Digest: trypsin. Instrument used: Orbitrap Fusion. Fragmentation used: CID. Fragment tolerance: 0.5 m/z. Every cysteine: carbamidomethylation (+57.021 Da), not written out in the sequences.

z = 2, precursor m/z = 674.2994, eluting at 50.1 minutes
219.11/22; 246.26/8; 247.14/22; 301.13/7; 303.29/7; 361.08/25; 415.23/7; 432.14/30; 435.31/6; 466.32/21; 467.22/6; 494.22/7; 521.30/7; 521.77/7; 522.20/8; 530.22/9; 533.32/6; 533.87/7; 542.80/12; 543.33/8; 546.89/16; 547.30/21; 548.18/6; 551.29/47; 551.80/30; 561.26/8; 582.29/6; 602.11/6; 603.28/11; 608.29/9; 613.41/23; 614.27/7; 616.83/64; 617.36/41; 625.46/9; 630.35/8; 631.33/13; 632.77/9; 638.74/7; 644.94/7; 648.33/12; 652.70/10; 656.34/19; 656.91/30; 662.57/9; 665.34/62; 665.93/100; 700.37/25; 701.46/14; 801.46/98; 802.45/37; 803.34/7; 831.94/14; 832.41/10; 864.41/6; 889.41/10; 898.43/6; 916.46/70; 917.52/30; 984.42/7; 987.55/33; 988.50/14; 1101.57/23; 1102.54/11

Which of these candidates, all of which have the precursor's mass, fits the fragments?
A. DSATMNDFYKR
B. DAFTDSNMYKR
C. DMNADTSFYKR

Result: C, DMNADTSFYKR.

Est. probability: 0.99
Peak labels:
y2 303.29
y3 466.32
y4 613.41
y5 700.37
y6 801.46
y7 916.46
y8 987.55
y8 2+ 494.22
y9 1101.57
y9 2+ 551.29
y10 2+ 616.83
b2 247.14
b3 361.08
b4 432.14
b5 547.30
b6 648.33
y7-H2O 898.43
b4-NH3 415.23
b5-NH3 530.22
b6-H2O 630.35
b6-NH3 631.33
b8-H2O 864.41
a2 219.11
parent-H2O 2+ 665.34
y3 13C 467.22
b5 13C 548.18
y4 13C 614.27
y5 13C 701.46
y6 13C 802.45
y7 13C 917.52
y8 13C 988.50
y9 13C 1102.54